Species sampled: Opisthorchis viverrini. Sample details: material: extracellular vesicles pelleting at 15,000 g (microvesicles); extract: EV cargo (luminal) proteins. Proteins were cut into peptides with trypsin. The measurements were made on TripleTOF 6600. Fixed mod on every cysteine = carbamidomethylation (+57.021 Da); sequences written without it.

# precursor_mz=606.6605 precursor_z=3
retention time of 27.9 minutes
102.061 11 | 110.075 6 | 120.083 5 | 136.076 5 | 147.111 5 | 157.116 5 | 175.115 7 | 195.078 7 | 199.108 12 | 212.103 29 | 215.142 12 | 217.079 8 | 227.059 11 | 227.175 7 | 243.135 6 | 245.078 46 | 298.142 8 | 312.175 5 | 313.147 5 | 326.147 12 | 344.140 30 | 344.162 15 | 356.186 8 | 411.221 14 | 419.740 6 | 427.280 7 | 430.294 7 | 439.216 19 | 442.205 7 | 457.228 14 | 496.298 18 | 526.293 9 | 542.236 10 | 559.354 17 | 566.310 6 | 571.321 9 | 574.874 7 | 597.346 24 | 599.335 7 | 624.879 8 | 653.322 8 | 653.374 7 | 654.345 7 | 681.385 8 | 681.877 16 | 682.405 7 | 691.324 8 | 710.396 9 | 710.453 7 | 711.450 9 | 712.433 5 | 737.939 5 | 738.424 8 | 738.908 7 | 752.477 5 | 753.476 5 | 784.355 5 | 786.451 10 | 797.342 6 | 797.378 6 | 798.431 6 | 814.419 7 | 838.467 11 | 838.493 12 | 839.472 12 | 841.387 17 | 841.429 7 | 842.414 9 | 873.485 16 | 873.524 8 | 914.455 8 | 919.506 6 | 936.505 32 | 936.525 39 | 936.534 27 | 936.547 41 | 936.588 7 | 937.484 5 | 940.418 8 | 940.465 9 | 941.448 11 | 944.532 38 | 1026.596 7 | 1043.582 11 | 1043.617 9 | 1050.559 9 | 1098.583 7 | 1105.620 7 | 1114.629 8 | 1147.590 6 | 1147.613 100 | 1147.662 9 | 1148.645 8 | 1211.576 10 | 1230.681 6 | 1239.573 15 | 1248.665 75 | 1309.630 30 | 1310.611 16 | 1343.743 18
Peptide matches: {"EDVLLTPNPELTALHR": 0.99}
PTMs: none
Theoretical neutral mass: 1816.9683 Da
Share of listed intensity explained: 34%
Backbone bonds with an ion: 11 of 15
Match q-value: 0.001
Residues the ladder does not order: E1-D2, E10-L11, A13-L14, H15-R16
Annotated peaks: a2 (217.079); b2 (245.078); y2 (312.175); internal-TPN (313.147); b3 (344.140); b4-H2O (439.216); b4 (457.228); y4 (496.298); y5 (597.346); y12²⁺ (681.385); y7 (839.472); y8-NH3 (919.506); y8 (936.525); y9 (1050.559); y10 (1147.613); y11 (1248.665); y12-H2O (1343.743)